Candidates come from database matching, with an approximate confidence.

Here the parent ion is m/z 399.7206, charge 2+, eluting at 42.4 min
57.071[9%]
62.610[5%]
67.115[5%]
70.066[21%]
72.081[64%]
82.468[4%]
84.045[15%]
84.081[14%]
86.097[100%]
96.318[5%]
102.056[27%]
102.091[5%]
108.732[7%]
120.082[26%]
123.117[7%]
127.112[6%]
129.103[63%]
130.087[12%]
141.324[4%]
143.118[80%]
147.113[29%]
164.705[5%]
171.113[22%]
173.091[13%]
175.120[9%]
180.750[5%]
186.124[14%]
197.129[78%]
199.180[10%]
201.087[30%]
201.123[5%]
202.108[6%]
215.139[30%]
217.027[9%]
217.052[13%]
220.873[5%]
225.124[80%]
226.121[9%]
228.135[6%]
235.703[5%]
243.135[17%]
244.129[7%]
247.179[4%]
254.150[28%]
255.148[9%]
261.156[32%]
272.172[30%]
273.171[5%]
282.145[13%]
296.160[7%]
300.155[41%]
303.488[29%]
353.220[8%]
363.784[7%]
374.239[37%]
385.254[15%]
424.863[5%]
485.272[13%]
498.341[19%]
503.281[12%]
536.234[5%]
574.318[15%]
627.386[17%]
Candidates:
#1 [-17.0265]-QLAELNK, probability 99%
Monoisotopic mass: 797.4283 Da; Precursor error: -2.1 ppm; Intensity explained: 44%; Backbone bonds with an ion: 5 of 6; From protein: E2 ubiquitin-conjugating enzyme (BcDNA:RE63412, Q8SYG3); Position in protein: 13-19
Annotation: a1 at 84.045, immonium K-NH3 at 84.081, immonium L/I at 86.097, immonium E at 102.056, y1-H2O at 129.103, y1-NH3 at 130.087, y1 at 147.113, a2 at 197.129, b2 at 225.124, y2-NH3 at 244.129, y2 at 261.156, b3 at 296.160, y3 at 374.239, y4-H2O at 485.272, y4 at 503.281, y5 at 574.318
Probably mixed in: GLEIIPR [z=2] - b2 at 171.113, y1 at 175.120, y2 at 272.172, b3 at 300.155, y3 at 385.254, y4 at 498.341, y5 at 627.386

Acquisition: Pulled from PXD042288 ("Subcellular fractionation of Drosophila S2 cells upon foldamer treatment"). In terms of species, the sample is from Drosophila melanogaster. Sample details: material: cultured cells; medium: Schneider's Drosophila medium; time: 48 h. The protein sample was treated with trypsin for digestion. The peptide ions were fragmented by HCD; the mass spectrometer was Q Exactive HF.